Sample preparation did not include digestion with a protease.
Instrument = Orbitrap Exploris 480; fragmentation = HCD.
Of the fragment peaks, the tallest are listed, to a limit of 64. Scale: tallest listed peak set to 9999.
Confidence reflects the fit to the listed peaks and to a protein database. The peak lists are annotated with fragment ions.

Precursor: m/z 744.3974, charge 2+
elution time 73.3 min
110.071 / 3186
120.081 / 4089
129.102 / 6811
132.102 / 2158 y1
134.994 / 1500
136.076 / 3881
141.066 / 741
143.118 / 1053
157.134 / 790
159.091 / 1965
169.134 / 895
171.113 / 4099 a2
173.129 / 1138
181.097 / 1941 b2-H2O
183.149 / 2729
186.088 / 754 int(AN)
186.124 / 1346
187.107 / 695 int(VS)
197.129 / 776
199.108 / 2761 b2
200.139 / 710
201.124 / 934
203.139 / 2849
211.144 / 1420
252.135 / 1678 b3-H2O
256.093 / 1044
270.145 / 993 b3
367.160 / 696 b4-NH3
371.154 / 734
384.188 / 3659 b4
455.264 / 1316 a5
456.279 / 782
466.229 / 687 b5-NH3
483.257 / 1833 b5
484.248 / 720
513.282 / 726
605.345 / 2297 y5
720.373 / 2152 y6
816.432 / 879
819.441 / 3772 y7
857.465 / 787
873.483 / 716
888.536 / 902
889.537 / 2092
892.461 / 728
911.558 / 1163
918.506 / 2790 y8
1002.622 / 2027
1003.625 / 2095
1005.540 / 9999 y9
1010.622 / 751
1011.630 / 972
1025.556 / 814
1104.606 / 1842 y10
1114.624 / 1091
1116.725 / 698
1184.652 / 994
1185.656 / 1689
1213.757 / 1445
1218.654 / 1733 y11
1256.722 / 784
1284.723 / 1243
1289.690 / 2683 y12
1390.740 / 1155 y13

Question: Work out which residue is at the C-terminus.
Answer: L/I, that is, leucine or isoleucine.

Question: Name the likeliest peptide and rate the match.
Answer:
- PTANVSVVDLTCRL | secure

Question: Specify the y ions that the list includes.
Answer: y1, y5, y6, y7, y8, y9, y10, y11, y12 and y13.